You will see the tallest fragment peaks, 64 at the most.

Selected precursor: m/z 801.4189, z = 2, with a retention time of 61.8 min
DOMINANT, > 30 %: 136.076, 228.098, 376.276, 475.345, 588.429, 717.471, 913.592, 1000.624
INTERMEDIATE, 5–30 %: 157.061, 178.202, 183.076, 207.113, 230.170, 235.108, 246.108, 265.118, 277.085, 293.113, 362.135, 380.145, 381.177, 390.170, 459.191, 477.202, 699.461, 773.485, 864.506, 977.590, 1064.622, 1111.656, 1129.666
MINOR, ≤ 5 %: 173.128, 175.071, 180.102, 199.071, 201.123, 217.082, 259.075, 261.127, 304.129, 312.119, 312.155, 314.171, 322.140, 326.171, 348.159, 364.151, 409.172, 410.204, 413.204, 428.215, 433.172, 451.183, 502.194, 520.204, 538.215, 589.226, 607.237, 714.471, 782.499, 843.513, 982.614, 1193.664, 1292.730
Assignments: y(1) +K(+229.16) = 376.276, y(2) +V = 475.345, y(3) +I = 588.429, y(4) +E = 717.471, y(5) +M(+15.99) = 864.506, y(6) +L = 977.590, y(7) +S = 1064.622, y(8) +E = 1193.664, b(2) +SS = 175.071, b(3) +A = 246.108, b(4) +Y = 409.172, b(5) +E = 538.215, y(4)-H2O = 699.461, y(6)-CH4SO = 913.592, y(7)-CH4SO = 1000.624, y(8)-CH4SO = 1129.666, y(9)-CH4SO = 1292.730, b(2)-H2O = 157.061, b(3)-H2O = 228.098, b(5)-H2O = 520.204, b(6)-H2O = 607.237, a(4) = 381.177, int SL-CO = 173.128, int ES-H2O = 199.071, int SL = 201.123, int AY-CO = 207.113, int ES = 217.082, int AY = 235.108, int M(+15.99)E-H2O = 259.075, int LM(+15.99) = 261.127, int YE-CO = 265.118, int M(+15.99)E = 277.085, int YE = 293.113, int SAY-H2O = 304.129, int SAY = 322.140, int SLM(+15.99) = 348.159, int YES-H2O = 362.135, int AYE = 364.151, int YES = 380.145, int LM(+15.99)E = 390.170, int SAYE = 451.183, int ESLM(+15.99) = 477.202, immonium Y = 136.076, intact tag = 230.170
Peptide: SSAYESLM(+15.99)EIVK(+229.16)
Estimated confidence: 99%
Elemental formula: C67[13C]4H117N14[15N]O24S
Matched intensity: 89%
Backbone bonds with an ion: 10 of 11
Measured neutral mass: 1600.823 Da

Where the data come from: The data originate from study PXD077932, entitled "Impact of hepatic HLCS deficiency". The sample is from Mus musculus. Conditions of this sample: run type: fraction series; material: liver; genotype: Hlcs floxed; time: 24 h fasted; tmt mix: eGFP-injected control and iCre-injected Hlcs liver knockout; fraction: 18. Enzyme used for proteolysis: trypsin. The measurements used Orbitrap Fusion Lumos as the mass spectrometer and HCD for fragmentation.